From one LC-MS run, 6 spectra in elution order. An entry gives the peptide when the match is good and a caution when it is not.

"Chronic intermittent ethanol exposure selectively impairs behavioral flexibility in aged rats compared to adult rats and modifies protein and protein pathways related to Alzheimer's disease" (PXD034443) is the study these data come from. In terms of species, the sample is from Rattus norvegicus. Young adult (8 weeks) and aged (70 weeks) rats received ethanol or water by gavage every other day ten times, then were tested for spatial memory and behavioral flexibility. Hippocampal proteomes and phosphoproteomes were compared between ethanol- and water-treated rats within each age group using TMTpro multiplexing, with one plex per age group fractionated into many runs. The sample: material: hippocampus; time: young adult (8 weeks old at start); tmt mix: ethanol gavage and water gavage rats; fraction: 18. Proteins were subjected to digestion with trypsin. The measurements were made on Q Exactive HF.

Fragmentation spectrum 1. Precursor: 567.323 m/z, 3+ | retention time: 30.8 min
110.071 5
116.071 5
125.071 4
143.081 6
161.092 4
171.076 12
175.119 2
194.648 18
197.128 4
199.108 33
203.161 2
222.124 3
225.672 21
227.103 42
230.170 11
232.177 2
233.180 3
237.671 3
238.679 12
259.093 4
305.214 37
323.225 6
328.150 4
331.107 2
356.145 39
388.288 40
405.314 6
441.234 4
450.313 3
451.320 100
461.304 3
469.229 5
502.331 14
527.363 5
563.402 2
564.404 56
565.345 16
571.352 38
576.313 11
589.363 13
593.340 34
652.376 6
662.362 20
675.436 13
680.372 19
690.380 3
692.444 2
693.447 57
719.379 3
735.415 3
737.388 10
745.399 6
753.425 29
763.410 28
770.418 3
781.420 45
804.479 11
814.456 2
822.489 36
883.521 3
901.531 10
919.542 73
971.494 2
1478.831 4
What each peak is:
  451.32 y1
  564.40 y2
  693.45 y3
  822.49 y4
  919.54 y5
  593.34 b2
  680.37 b3
  781.42 b4
  675.44 y3-H2O
  804.48 y4-H2O
  901.53 y5-H2O
  576.31 b2-NH3
  662.36 b3-H2O
  763.41 b4-H2O
  405.31 a1
  565.35 a2
  652.38 a3
  753.43 a4
  199.11 internal-TP
  227.10 internal-PE
  259.09 internal-EE
  328.15 internal-TPE
  356.15 internal-PEE
  469.23 internal-PEEI
  305.21 tag ion
Best candidate: K(+304.21)C(+57.02)STPEEIK(+304.21)
Assignment confidence: 0.70
Alternatives: (+304.21)-KC(+57.02)STPEEIK(+304.21) 0.25

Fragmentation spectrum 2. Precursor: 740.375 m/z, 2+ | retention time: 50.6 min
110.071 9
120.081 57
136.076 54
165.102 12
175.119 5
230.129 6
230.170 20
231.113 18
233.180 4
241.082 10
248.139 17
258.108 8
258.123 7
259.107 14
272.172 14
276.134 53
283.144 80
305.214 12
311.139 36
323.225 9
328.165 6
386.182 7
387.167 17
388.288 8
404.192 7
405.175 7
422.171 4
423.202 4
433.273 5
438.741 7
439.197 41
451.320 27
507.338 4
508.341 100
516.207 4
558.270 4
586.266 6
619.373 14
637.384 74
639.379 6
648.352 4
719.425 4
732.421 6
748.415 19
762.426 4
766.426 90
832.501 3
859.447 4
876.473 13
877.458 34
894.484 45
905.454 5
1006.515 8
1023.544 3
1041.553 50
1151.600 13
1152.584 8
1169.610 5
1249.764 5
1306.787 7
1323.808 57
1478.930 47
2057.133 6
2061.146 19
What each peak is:
  451.32 y1
  508.34 y2
  637.38 y3
  766.43 y4
  894.48 y5
  1041.55 y6
  1169.61 y7
  311.14 b2
  439.20 b3
  586.27 b4
  619.37 y3-H2O
  748.42 y4-H2O
  876.47 y5-H2O
  877.46 y5-NH3
  438.74 y5-H2O++
  1023.54 y6-H2O
  1151.60 y7-H2O
  1152.58 y7-NH3
  422.17 b3-NH3
  283.14 a2
  558.27 a4
  248.14 internal-FQ-CO
  258.11 internal-QE
  276.13 internal-FQ
  387.17 internal-FQE-H2O
  404.19 internal-QFQ
  405.18 internal-FQE
  423.20 internal-FQF
  120.08 Imm-F
  136.08 Imm-Y
  305.21 tag ion
Best candidate: YFQFQEEGK(+304.21)
Assignment confidence: 0.99
Bonds covered: 7 of 8

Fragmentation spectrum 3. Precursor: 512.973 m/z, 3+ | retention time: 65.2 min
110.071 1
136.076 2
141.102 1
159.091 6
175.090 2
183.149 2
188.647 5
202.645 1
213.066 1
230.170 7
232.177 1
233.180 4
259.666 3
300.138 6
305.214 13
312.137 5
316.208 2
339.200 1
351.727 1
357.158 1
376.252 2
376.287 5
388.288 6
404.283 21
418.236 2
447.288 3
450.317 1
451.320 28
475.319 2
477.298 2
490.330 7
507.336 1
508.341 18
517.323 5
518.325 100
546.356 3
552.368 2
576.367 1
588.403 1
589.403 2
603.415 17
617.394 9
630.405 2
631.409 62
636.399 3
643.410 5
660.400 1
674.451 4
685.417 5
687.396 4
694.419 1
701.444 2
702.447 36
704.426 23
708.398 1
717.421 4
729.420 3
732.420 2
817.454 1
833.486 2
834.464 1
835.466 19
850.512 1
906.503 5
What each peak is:
  451.32 y1
  508.34 y2
  704.43 y4
  835.47 y5
  418.24 y5++
  906.50 y6
  404.28 b1
  518.33 b2
  631.41 b3
  702.45 b4
  833.49 b5
  589.40 y3-H2O
  687.40 y4-NH3
  685.42 b4-NH3
  376.29 a1
  490.33 a2
  603.42 a3
  674.45 a4
  305.21 tag ion
Best candidate: (+304.21)-VNLAMN(-17.03)VGK(+304.21)
Assignment confidence: 0.75
Alternatives: none of these 0.25

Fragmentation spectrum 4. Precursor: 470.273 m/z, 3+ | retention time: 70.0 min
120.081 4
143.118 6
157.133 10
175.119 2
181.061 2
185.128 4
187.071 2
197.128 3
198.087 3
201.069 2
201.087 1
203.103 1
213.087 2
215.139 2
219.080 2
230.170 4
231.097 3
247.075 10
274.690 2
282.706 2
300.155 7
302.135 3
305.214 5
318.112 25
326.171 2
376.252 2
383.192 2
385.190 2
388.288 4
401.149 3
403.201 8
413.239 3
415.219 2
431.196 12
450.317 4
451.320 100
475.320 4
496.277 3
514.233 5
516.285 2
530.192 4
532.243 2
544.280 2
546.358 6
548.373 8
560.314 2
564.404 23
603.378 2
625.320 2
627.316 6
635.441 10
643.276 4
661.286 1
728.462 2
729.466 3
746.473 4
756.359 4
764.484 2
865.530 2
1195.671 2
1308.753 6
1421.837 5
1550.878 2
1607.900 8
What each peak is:
  451.32 y1
  564.40 y2
  282.71 y2++
  635.44 y3
  764.48 y4
  865.53 y5
  546.36 y7++
  247.08 b2
  318.11 b3
  431.20 b4
  544.28 b5
  746.47 y4-H2O
  627.32 b6-H2O
  756.36 b7-H2O
  219.08 a2
  403.20 a4
  516.29 a5
  157.13 internal-AI-CO
  185.13 internal-AI
  187.07 internal-DA
  197.13 internal-LT-H2O
  201.09 internal-EA
  203.10 internal-TE-CO
  213.09 internal-TE-H2O
  215.14 internal-LT
  231.10 internal-TE
  300.16 internal-DAI
  302.14 internal-TEA
  413.24 internal-DAIL
  415.22 internal-LTEA
  305.21 tag ion
Best candidate: MDAILTEAIK(+304.21)
Assignment confidence: 0.99
Bonds covered: 8 of 9
Protein's organism: Rattus norvegicus

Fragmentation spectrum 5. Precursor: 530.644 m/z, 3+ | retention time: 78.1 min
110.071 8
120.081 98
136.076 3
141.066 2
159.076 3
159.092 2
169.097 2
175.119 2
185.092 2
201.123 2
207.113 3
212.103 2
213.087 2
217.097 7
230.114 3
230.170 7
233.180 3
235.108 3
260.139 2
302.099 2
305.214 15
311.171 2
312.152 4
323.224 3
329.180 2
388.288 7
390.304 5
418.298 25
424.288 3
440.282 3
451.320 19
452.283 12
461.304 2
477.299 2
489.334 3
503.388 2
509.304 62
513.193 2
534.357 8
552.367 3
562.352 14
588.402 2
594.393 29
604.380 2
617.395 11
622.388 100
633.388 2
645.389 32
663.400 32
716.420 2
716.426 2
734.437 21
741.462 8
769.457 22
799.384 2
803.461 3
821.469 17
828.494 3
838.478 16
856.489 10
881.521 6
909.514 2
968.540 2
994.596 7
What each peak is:
  451.32 y1
  552.37 y2
  663.40 y3
  734.44 y4
  821.47 y5
  968.54 y6
  452.28 b1
  509.30 b2
  622.39 b3
  769.46 b4
  856.49 b5
  534.36 y2-H2O
  645.39 y3-H2O
  716.43 y4-H2O
  803.46 y5-H2O
  604.38 b3-H2O
  838.48 b5-H2O
  909.51 b6-H2O
  424.29 a1
  594.39 a3
  741.46 a4
  828.49 a5
  141.07 internal-SA-H2O
  159.08 internal-SA
  185.09 internal-E(-18.01)T-CO
  207.11 internal-FS-CO
  213.09 internal-E(-18.01)T
  217.10 internal-FS-H2O
  235.11 internal-FS
  120.08 Imm-F
  305.21 tag ion
Best candidate: (+304.21)-FGLFSAE(-18.01)TK(+304.21)
Assignment confidence: 0.50
Alternatives: (+304.21)-FGLFSAET(-18.01)K(+304.21) 0.40

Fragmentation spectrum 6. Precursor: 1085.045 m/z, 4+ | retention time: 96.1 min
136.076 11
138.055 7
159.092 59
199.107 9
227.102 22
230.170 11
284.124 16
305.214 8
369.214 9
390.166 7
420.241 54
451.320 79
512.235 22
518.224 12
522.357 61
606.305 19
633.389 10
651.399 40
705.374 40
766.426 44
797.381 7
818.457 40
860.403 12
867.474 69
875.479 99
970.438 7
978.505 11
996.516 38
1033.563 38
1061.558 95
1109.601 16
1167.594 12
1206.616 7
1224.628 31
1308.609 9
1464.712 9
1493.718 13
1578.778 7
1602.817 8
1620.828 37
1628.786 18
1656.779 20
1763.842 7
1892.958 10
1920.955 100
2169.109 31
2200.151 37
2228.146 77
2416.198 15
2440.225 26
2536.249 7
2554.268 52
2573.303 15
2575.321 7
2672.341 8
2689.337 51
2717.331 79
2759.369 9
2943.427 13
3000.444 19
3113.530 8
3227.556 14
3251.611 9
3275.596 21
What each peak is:
  451.32 y1
  522.36 y2
  651.40 y3
  766.43 y4
  867.47 y5
  996.52 y6
  1109.60 y7
  1224.63 y8
  1620.83 y12
  2573.30 y20
  2759.37 y21
  420.24 b1
  606.31 b3
  705.37 b4
  818.46 b5
  875.48 b6
  1061.56 b7
  1578.78 b11
  1920.96 b13
  2228.15 b16
  2440.23 b18
  2554.27 b19
  2717.33 b20
  2943.43 b22
  3000.44 b23
  3113.53 b24
  633.39 y3-H2O
  978.51 y6-H2O
  1206.62 y8-H2O
  1602.82 y12-H2O
  2536.25 b19-H2O
  1033.56 a7
  1892.96 a13
  2200.15 a16
  2689.34 a20
  199.11 internal-PE-CO
  227.10 internal-PE
  284.12 internal-PEG
  390.17 internal-PEY
  512.24 internal-PEGID
  518.22 internal-PEYQ
  860.40 internal-PEYQWR
  136.08 Imm-Y
  159.09 Imm-W
  305.21 tag ion
Best candidate: (+304.21)-N(+0.98)GEVLGWPEYQWRPPLPDNYPEGIDLETDEAK(+304.21)
Assignment confidence: 0.99
Bonds covered: 23 of 31
Protein's organism: Rattus norvegicus